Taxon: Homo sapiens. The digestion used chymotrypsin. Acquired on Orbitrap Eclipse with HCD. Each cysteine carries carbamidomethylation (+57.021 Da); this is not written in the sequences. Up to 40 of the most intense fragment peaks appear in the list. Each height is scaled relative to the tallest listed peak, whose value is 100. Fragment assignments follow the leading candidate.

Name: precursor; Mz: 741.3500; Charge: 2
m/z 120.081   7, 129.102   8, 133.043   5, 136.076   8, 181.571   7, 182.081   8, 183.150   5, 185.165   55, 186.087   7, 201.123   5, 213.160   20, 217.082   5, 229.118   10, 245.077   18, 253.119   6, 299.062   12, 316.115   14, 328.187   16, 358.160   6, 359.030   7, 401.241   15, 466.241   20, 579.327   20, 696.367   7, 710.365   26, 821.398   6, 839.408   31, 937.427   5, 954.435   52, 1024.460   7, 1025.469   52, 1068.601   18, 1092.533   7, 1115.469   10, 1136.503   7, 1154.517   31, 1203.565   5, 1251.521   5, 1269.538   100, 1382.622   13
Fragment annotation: 1269.538 y11, 185.165 a2, 954.435 y8, 1025.469 y9, 839.408 y7, 1154.517 y10, 710.365 y6, 466.241 y4, 213.160 b2, 579.327 y5, 245.077 int DE, 328.187 b3, 316.115 int DEA, 1382.622 y12, 229.118 int LD, 120.081 imm(F), 1136.503 y10-H2O, 821.398 y7-H2O, 358.160 int LDE, 217.082 int DE-CO, 201.123 int LS, 1251.521 y11-H2O
Interpretation: VLDEADEMLSRGF
Confidence: 99%
Modifications: none
Formula: C63H100N16O23S
Calculated monoisotopic mass: 1480.6868 Da
Precursor error: -0.9 ppm
Share of listed intensity explained: 78%
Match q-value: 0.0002